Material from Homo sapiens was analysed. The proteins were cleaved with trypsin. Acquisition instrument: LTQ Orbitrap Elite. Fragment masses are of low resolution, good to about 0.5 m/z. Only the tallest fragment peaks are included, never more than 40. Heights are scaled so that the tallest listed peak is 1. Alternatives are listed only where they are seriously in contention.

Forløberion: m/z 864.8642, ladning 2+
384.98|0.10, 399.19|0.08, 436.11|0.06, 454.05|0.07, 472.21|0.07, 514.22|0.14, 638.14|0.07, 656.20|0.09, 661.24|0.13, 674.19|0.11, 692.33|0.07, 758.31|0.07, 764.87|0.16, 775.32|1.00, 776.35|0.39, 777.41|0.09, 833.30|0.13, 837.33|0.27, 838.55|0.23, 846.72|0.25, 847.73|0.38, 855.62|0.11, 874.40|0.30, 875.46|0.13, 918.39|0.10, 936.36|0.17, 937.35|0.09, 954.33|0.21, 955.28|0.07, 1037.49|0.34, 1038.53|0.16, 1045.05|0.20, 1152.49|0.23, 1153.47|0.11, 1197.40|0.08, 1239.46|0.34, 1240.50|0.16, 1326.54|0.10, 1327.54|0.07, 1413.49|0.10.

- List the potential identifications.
  EADSSSDYVNM[Oxidation]DFTK[Label:2H(4)]
Assignment confidence: very high
Could also be: nothing close

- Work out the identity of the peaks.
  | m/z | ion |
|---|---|
| 399.19 | y3 +FTK[Label:2H(4)] |
| 514.22 | y4 +D |
| 661.24 | y5 +M[Oxidation] |
| 775.32 | y6 +N |
| 874.40 | y7 +V |
| 1037.49 | y8 +Y |
| 1152.49 | y9 +D |
| 1239.46 | y10 +S |
| 1326.54 | y11 +S |
| 1413.49 | y12 +S |
| 764.87 | y13²⁺ +D |
| 692.33 | b7 |
| 954.33 | b9 +YV |
| 758.31 | y6-NH3 |
| 384.98 | b4-H2O |
| 472.21 | b5-H2O |
| 674.19 | b7-H2O |
| 837.33 | b8-H2O |
| 936.36 | b9-H2O |
| 1197.40 | b11-H2O |
| 776.35 | y6 13C |
| 875.46 | y7 13C |
| 937.35 | b9-H2O 13C |
| 955.28 | b9 13C |
| 1038.53 | y8 13C |
| 1153.47 | y9 13C |
| 1240.50 | y10 13C |
| 1327.54 | y11 13C |

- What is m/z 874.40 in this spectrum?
  You are looking at y7 at m/z 874.40, which corresponds to the last 7 residues (VNMDFTK), charge 1+.

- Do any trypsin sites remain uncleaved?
  It has none.

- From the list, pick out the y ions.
  y3, y4, y5, y6, y7, y8, y9, y10, y11, y12 and y13.

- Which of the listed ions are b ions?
  b7 and b9.